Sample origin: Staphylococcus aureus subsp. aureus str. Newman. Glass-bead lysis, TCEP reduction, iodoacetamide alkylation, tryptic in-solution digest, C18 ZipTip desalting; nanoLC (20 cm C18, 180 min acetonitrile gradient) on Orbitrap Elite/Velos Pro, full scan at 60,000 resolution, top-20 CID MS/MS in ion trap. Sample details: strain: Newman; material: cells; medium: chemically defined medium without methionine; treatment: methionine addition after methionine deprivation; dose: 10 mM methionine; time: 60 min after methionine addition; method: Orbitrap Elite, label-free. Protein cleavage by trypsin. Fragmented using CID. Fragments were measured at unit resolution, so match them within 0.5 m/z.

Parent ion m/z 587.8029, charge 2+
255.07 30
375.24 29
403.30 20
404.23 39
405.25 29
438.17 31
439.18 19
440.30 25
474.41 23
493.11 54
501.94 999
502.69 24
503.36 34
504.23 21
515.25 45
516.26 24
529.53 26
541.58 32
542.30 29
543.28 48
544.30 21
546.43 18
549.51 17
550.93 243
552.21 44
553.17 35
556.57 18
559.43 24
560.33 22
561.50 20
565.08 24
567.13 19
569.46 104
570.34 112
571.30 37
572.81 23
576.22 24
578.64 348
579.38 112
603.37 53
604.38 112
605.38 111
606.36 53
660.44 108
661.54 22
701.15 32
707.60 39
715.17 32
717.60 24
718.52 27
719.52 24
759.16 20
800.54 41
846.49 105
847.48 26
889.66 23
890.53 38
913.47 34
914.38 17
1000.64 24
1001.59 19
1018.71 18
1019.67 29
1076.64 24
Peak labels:
375.24  y3
474.41  y4
501.94  y8++
515.25  b4
578.64  prec-H2O++
660.44  y5
661.54  y5 iso1
800.54  b6
846.49  y7
847.48  y7 iso1
913.47  b7
914.38  b7 iso1
1000.64  b8
1001.59  b8 iso1
Putative peptide: (+57.02)-DRGEWVISR [low, 50%] or D(+57.02)RGEWVISR [very low, 35%]
The doubt is over which residue is modified.
Species: Staphylococcus aureus